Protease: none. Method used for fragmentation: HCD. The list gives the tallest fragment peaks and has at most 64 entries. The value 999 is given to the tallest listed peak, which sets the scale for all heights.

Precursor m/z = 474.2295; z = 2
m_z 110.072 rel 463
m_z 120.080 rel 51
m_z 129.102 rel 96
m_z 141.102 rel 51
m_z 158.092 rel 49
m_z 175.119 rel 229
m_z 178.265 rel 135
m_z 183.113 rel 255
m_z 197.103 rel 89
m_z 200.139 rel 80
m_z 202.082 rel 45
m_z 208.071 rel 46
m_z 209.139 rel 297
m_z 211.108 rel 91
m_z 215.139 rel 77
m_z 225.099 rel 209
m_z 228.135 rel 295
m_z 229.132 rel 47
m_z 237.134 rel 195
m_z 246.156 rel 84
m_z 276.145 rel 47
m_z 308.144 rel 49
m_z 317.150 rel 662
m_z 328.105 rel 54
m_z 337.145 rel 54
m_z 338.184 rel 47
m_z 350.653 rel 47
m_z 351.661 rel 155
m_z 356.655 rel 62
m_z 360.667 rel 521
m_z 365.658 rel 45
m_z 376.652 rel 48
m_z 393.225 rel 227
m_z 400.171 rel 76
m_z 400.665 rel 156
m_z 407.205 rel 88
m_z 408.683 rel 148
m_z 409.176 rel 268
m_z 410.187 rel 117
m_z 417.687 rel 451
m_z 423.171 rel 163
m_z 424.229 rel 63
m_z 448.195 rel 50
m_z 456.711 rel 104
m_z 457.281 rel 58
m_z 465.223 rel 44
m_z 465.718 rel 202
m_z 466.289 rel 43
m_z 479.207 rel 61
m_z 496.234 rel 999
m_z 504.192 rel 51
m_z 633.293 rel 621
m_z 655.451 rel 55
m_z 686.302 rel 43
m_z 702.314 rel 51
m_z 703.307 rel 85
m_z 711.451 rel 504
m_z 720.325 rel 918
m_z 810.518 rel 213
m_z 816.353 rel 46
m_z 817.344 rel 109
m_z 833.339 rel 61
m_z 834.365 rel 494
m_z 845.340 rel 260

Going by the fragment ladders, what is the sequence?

A neutral mass of 946.444 Da follows from the precursor at m/z 474.2295 with charge 2+.

Series: y; read from: C-terminus; start: water plus a proton (19.018):
y1 175.119: +156.101 = R
y2 246.156: +71.037 = A
y3 393.225: +147.069 = F
y4 496.234: +103.009 = C
y5 633.293: +137.059 = H
y6 720.325: +87.032 = S
y7 834.365: +114.040 = N
Step from the final y ion to the whole peptide (MH+): 113.09 = L/I

Peptide match LNSHCFAR; calc. mass 946.444 Da. These steps cannot tell L from I.

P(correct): 99%
Annotation:
110.07	Imm-H
120.08	Imm-F
158.09	y1-NH3
175.12	y1
197.10	internal SH-CO
200.14	a2
202.08	internal NS
211.11	b2-NH3
225.10	internal SH
228.14	b2
229.13	y2-NH3
246.16	y2
317.15	y5²⁺
328.11	internal SHC
360.67	y6²⁺
393.23	y3
408.68	y7-H2O²⁺
409.18	y7-NH3²⁺
417.69	y7²⁺
465.22	precursor-H2O²⁺
465.72	precursor-NH3²⁺
479.21	y4-NH3
496.23	y4
633.29	y5
720.33	y6
816.35	y7-H2O
817.34	y7-NH3
834.37	y7